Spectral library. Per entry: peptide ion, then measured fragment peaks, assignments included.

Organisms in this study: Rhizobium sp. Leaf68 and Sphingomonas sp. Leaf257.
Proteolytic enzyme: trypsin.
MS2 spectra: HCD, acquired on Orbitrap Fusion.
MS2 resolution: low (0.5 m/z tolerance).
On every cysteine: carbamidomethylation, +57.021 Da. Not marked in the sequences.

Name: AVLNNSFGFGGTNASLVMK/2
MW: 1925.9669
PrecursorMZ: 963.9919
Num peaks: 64
130.1 18 y1-NH3
143.2 69 a2
147.0 32 y1
171.1 88 b2
185.2 17
211.1 17
223.1 17
228.1 48
229.1 60
243.1 22
278.1 93 y2
284.2 34 b3
298.1 32
299.1 20
300.2 27
342.1 36
343.2 19
354.1 23
377.2 72 y3
398.2 34 b4
401.1 27
412.1 23
433.3 20
452.1 22
458.1 23
469.0 18
476.3 36
478.3 24
486.1 23
490.4 42 y4
491.3 20
495.2 34 b5-NH3
496.3 18
512.3 33 b5
517.1 25
531.4 17
541.4 18
554.4 21
557.3 20
564.3 25
565.5 36
567.3 25
571.3 18 a6
577.3 59 y5
581.0 39
582.2 29 b6-NH3
599.3 36 b6
600.2 17 b6 M+1
616.2 17
648.2 18 y6
677.6 19
683.4 31
687.4 21
701.6 22
729.4 18 b7-NH3
745.4 25 y7-NH3
762.5 21 y7
920.5 49 y9
977.5 100 y10
978.5 96
979.4 29
1124.6 19 y11
1181.6 33 y12
1182.7 24 y12 M+1
Match confidence: 0.99